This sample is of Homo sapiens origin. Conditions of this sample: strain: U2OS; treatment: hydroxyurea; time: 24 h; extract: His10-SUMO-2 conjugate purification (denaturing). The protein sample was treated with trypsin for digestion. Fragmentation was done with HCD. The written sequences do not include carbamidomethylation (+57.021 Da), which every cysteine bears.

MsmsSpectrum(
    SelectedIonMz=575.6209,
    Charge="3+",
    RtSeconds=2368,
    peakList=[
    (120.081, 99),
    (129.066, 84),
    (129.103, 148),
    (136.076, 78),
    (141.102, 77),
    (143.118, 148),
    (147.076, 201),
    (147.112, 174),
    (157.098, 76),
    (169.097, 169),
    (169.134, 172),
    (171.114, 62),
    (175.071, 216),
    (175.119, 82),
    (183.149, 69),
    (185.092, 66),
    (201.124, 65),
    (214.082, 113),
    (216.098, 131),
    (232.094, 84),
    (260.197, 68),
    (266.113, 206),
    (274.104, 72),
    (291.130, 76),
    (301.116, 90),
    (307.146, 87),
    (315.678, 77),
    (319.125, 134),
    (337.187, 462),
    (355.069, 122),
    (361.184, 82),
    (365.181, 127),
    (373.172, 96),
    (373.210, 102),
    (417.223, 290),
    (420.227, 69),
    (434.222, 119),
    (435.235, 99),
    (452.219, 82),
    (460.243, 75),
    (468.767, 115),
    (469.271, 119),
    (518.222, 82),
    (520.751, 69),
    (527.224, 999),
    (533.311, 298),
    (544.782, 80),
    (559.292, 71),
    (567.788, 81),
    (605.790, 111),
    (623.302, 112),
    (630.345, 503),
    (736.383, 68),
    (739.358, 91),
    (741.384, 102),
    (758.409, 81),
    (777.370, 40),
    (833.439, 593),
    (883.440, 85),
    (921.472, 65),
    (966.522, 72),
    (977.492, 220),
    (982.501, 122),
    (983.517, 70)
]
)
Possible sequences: {"[-17.0265]-QGPVSQSATQQPVTADK": "90%"}
Elemental formula: C72H117N21O28 | Precursor mass error: +1.8 ppm | Backbone bonds with an ion: 7 of 16 | Protein: WW domain-containing adapter protein with coiled-coil (WAC, Q9BTA9) | Residues: 487-503 | Neutral mass: 1723.841 Da | Stretches of unproven order: Q1-P3, Q6-Q10, P12-V13, T14-D16
Marked peaks: 147.112 [y1 +K], 434.222 [y4 +TAD], 630.345 [y6 +PV], 315.678 [y6²⁺], 758.409 [y7 +Q], 266.113 [b3 +[-17.0265]-QGP], 365.181 [b4 +V], 452.219 [b5 +S], 129.103 [y1-H2O], 741.384 [y7-NH3], 337.187 [a4]